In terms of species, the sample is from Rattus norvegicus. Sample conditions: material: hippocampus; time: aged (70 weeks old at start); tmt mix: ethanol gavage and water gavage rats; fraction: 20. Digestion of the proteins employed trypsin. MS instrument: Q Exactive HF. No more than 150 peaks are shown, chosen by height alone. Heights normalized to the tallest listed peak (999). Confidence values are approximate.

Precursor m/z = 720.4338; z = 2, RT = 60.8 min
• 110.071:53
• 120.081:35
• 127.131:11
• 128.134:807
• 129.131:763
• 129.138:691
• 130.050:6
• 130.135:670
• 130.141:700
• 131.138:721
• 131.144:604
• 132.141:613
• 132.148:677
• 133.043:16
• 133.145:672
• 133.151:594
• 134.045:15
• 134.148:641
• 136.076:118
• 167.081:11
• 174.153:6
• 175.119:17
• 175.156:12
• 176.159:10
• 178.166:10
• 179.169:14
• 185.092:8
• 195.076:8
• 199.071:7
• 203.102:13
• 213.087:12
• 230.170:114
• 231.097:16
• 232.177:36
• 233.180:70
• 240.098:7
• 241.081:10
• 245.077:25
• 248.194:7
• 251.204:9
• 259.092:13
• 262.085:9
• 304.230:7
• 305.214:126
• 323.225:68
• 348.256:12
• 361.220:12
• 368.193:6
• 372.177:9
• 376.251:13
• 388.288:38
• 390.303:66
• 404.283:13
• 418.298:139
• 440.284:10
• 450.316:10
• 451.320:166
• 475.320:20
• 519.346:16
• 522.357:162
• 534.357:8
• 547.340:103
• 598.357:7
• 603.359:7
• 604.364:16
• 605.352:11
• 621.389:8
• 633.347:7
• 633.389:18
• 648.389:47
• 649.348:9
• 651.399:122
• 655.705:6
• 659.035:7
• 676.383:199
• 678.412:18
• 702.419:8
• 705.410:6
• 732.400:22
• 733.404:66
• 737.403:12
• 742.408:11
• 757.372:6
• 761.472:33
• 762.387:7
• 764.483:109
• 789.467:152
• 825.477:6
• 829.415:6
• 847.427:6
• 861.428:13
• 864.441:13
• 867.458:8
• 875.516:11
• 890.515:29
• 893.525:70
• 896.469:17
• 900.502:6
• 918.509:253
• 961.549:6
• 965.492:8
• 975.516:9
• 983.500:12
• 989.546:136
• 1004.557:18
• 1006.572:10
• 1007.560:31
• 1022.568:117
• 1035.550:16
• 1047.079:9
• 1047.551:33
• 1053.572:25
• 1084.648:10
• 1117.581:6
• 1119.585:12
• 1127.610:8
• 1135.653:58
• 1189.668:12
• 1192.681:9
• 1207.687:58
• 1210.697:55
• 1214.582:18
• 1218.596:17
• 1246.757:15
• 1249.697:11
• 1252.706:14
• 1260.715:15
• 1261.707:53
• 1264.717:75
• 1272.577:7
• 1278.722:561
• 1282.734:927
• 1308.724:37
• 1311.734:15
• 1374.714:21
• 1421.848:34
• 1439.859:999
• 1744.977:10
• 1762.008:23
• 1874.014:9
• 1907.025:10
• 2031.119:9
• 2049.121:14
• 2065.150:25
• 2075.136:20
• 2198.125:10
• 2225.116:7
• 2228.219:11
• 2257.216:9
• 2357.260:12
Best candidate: [TMTpro]-LEELEAK[TMTpro] [likely, 70%]; else [TMTpro]-LEEIEAK[TMTpro] [unlikely, 30%]
Neutral mass: 1438.853 Da
Identified fragments, taking the likeliest candidate:
precursor: 1439.86
tag reporter: 128.13
tag reporter: 129.13
tag reporter: 131.14
tag reporter: 130.14
tag reporter: 129.14
tag reporter: 132.15
tag reporter: 133.15
tag reporter: 130.14
tag reporter: 134.15
tag reporter: 132.14
tag reporter: 131.14
tag reporter: 133.15
b5: 918.51
b3: 676.38
y1: 451.32
y2: 522.36
b4: 789.47
b1: 418.30
b6: 989.55
tag ion: 305.21
y3: 651.40
y6: 1022.57
y4: 764.48
b2: 547.34
y5: 893.53
a1: 390.30
a3: 648.39
a4: 761.47
a5: 890.52
y6-H2O: 1004.56
y3-H2O: 633.39
a2: 519.35
tag reporter: 127.13
y5-H2O: 875.52
int EEL: 372.18
a6: 961.55
b5-H2O: 900.50